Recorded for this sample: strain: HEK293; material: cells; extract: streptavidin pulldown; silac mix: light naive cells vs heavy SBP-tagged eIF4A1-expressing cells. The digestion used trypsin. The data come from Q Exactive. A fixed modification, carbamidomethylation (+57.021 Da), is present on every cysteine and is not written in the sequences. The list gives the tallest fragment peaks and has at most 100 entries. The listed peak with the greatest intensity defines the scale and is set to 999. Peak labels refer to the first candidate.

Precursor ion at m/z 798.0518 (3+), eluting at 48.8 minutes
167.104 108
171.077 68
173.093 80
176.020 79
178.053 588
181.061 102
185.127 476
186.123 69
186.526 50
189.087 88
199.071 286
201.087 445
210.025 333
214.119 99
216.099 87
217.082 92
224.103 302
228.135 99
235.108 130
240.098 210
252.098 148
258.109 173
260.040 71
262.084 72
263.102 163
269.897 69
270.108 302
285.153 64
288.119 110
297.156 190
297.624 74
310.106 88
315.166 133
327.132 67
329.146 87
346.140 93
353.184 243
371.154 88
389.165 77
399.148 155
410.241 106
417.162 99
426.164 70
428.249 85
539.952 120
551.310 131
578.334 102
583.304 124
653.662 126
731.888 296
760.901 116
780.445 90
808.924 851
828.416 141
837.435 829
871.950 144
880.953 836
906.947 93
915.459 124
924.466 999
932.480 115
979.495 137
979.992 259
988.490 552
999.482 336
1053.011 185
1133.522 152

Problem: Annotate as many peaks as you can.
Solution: 185.127 -> y(1) | 999.482 -> y(8) | 583.304 -> y(9)^2 | 731.888 -> y(12)^2 | 808.924 -> y(14)^2 | 837.435 -> y(15)^2 | 880.953 -> y(16)^2 | 924.466 -> y(17)^2 | 988.490 -> y(18)^2 | 1053.011 -> y(19)^2 | 217.082 -> b(2) | 288.119 -> b(3) | 417.162 -> b(4) | 871.950 -> y(16)-H2O^2 | 915.459 -> y(17)-H2O^2 | 979.495 -> y(18)-H2O^2 | 979.992 -> y(18)-NH3^2 | 199.071 -> b(2)-H2O | 270.108 -> b(3)-H2O | 399.148 -> b(4)-H2O | 189.087 -> a(2) | 389.165 -> a(4) | 173.093 -> int. AE-CO | 201.087 -> int. AE | 216.099 -> int. QS | 240.098 -> int. EQ-H2O | 258.109 -> int. EQ | 329.146 -> int. AEQ

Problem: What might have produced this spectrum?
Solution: ESAEQSSGPGPSLR(+10)PQNSTTWR(+10)
Reliability: 99%

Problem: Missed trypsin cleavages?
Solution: Count: 0.

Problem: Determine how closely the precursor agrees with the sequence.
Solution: Taking 798.0512 as the calculated m/z, the error equals +0.7 ppm.